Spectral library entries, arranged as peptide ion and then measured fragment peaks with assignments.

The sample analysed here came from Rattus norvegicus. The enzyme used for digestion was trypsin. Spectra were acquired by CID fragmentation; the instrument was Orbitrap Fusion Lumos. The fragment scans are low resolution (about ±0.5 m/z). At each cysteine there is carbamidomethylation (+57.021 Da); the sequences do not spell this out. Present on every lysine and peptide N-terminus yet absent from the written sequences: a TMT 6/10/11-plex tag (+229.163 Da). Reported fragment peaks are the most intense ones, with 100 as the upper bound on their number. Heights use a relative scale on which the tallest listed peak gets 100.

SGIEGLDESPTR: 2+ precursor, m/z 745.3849
230.13 9
356.07 6
376.27 45
447.28 42
459.24 9 a3
460.24 36 y4
472.22 13
477.32 7
487.27 8 b3
515.20 5
516.32 7
529.98 5
546.35 36
557.30 4
571.31 8 y5-H2O
573.22 9
587.30 5 y11^2
588.44 6 a4
589.33 63 y5
604.58 4
606.22 5
616.31 21 b4
621.25 6
630.39 6
642.63 4
645.41 63 a5
646.55 5
651.91 5
659.37 5
662.78 4
671.24 9
672.32 13
673.39 10 b5
674.32 6
680.34 9
686.33 11 y6-H2O
687.31 10
693.07 6
695.41 28
696.32 6
696.97 5
699.43 14
700.53 6
701.35 10
704.40 6 y6
705.49 10
707.75 6
710.04 19
712.40 9
713.60 17
715.17 4
717.34 16
718.34 4
719.27 7
719.92 4
720.89 4
722.06 4
723.37 17
724.36 10
725.16 6
727.35 53
728.35 12
729.55 10
730.54 9
732.84 5
733.50 9
736.30 64 parent-H2O^2
758.98 4
768.12 4
786.43 6 b6
791.70 7
817.33 4 y7
828.71 5
832.45 6
834.31 5
835.22 5
850.65 5
856.37 5 y8-H2O
857.32 6 y8-NH3
868.37 7
874.47 23 y8
886.34 4
901.50 100 b7
943.44 5
972.49 4
1003.49 11 y9
1008.18 13
1030.50 34 b8
1057.55 20
1058.52 12
1064.75 15
1099.57 4
1104.56 5
1117.58 14 b9
1173.48 9 y11
1260.63 6
1315.66 5 b11
1331.68 19
1332.72 10
1333.66 5
Match confidence: very strong

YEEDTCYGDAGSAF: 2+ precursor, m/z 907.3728
363.13 1
376.30 2
381.18 2
441.17 2
452.20 2
459.15 2
522.30 1
550.30 1
595.88 2
606.11 1
624.24 6 y7
651.21 2 b3
660.12 1
672.71 2
681.81 6
687.43 7
688.36 3
708.13 3
717.30 25
724.48 2
736.87 6
745.84 33
746.99 1
751.42 1
757.38 1
766.31 5 b4
771.35 3
775.38 6
776.43 2
780.35 28
787.27 5 y8
789.35 23
790.09 3
792.68 1
793.96 1
801.51 2
806.13 2
806.95 9
808.27 6
811.25 1
815.87 100
816.60 3
817.42 3
824.85 10
827.70 2
834.22 3
839.28 3
842.05 2
850.17 5
853.33 2
854.28 2
858.30 2
861.52 3
862.51 1
866.37 1
867.38 5 b5
868.15 1
870.39 2
871.46 3
874.22 3
875.42 19
876.47 1
877.29 1
879.33 2
880.25 2
885.43 2
886.31 2
889.41 14
890.49 3
891.55 3
892.20 1
893.60 2
894.48 2
895.48 2
897.61 1
898.35 18 parent-H2O^2
899.62 2
921.61 3
922.52 3
943.51 2
947.47 3 y9
975.47 2
1007.98 5
1027.49 11 b6
1048.41 2
1090.58 2
1097.00 3
1103.40 2
1115.13 1
1126.90 5
1127.70 2
1160.11 6
1163.70 2
1190.53 18 b7
1196.59 1
1247.63 4 b8
1362.59 11 b9
1433.64 13 b10
1490.62 4 b11
1577.60 1
Match confidence: very strong

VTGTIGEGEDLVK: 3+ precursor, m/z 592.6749
267.03 4
279.19 3
337.20 4
355.07 21
370.88 2
375.50 2
376.29 77 y1
377.25 14 y1 13C
450.18 8
450.97 2
464.21 2
469.83 2
471.99 2
472.87 2
474.32 3
475.29 44 y2
476.30 9 y2 13C
488.17 4
489.20 3
490.13 3
493.36 7
494.39 2
502.08 3
505.18 3
508.20 4
510.56 6
514.29 2
518.34 3
519.52 2
521.63 4
522.29 2
527.24 11
529.16 4
535.74 2
536.51 2
537.48 8
538.20 5
540.30 2
542.56 3
543.46 6
544.25 2
549.18 9
550.30 3
551.36 2
553.95 3
557.48 3
561.38 2
563.53 3
565.21 5
566.22 2
570.12 3
571.30 5
572.30 4
575.10 7
576.37 10
577.44 5
578.66 4
580.59 5
581.35 4
582.03 3
584.08 37
584.97 5
585.79 3
586.87 12 parent-H2O^3
588.34 4
636.32 11 y10-H2O^2
637.30 4
642.99 3
650.73 2
651.59 100 b11^2
652.64 3
675.39 2
677.56 2
680.41 2
687.29 3
691.96 5
700.81 72 b12^2
701.44 97 b5
702.51 5 b5 13C
703.38 8 y4
733.55 2
735.37 10
736.32 2
745.94 4
758.26 3
774.68 6
775.36 4
801.59 2
806.48 2
809.43 2
832.42 2 y5
848.50 3
887.50 4 b7
888.40 3
889.56 2
906.38 2
907.40 2
952.50 2
1188.59 9 b10 or y9
1189.56 5
Match confidence: very strong